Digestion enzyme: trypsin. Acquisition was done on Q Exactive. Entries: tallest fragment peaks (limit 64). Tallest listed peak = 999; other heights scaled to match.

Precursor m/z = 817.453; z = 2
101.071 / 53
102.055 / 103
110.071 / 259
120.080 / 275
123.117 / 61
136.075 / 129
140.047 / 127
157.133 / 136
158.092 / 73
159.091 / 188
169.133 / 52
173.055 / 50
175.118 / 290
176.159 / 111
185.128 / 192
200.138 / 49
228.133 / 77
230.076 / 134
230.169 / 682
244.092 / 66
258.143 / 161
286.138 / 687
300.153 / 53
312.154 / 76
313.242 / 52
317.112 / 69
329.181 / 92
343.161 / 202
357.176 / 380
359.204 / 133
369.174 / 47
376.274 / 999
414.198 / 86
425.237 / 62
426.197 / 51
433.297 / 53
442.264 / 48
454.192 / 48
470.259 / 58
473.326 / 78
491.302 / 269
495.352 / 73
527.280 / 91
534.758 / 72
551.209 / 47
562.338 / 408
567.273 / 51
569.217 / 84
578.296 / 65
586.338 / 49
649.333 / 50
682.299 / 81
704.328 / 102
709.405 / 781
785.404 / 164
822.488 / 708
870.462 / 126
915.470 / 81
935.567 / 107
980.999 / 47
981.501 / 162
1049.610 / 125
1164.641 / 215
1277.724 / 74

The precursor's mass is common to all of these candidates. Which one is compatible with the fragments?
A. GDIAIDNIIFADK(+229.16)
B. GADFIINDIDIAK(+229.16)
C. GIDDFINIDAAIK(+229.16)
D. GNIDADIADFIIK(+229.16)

Answer A: GDIAIDNIIFADK(+229.16). Counting the matched b and y ions gives 13 for A, 2 for B, 2 for C and 2 for D.

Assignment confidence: very high, 99%
Matched peaks: 376.27 y1, 491.30 y2, 562.34 y3, 709.41 y4, 822.49 y5, 935.57 y6, 1049.61 y7, 1164.64 y8, 1277.72 y9, 173.06 b2, 286.14 b3, 357.18 b4, 470.26 b5, 567.27 b6-18, 682.30 b7-17, 258.14 a3, 329.18 a4, 442.26 a5, 157.13 int(IA-28), 185.13 int(IA), 200.14 int(NI-28), 228.13 int(NI), 230.08 int(DN), 300.15 int(DIA), 343.16 int(IDN), 414.20 int(AIDN), 120.08 immonium F, 230.17 whole tag